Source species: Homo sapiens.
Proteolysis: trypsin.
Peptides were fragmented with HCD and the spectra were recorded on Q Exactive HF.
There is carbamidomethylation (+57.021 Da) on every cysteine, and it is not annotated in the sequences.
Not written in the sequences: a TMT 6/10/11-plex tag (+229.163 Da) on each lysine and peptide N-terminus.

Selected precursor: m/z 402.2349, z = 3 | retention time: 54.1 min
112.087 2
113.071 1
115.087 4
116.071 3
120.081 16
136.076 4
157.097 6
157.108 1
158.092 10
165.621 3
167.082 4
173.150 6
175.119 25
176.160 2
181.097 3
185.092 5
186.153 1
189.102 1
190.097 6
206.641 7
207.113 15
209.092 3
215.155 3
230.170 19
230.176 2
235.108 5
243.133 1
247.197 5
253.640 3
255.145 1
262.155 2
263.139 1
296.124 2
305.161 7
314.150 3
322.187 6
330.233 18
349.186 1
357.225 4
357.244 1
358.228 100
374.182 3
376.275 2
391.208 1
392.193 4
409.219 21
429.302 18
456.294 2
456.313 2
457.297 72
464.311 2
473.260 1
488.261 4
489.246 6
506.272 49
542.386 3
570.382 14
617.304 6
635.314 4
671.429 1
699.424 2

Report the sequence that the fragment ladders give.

The precursor appears at m/z 402.2349 with charge 3+; its neutral mass is 1203.683 Da.

y ladder as read from the C-terminus, with water plus a proton (19.018) as the base:
y1 175.119: +156.101 = R
y2 322.187: +147.068 = F
y3 409.219: +87.032 = S
y4 506.272: +97.053 = P
y5 635.314: +129.042 = E
Subtracting the last y ion from MH+: 569.38 = an unread stretch

b series, N-terminal end first, starting from the mass of a proton (1.007):
b1 358.228: +357.221 = Q with the terminal +229.16
b2 457.297: +99.069 = V
b3 570.382: +113.085 = L/I
b4 699.424: +129.042 = E

Result: QVLEPSFR, 1203.681 Da (calculated). The ladders do not distinguish L from I.

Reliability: 0.99
Peak identities:
112.087,imm R-NH3
120.081,imm F
157.097,int. PS-CO
157.108,y1-H2O+
158.092,y1-NH3+
167.082,int. PS-H2O
175.119,y1+
185.092,int. PS
207.113,int. SF-CO
230.170,cleaved tag
235.108,int. SF
243.133,int. LE
253.640,y4++
305.161,y2-NH3+
322.187,y2+
330.233,a1+
358.228,b1+
391.208,y3-H2O+
392.193,y3-NH3+
409.219,y3+
429.302,a2+
457.297,b2+
488.261,y4-H2O+
489.246,y4-NH3+
506.272,y4+
542.386,a3+
570.382,b3+
617.304,y5-H2O+
635.314,y5+
671.429,a4+
699.424,b4+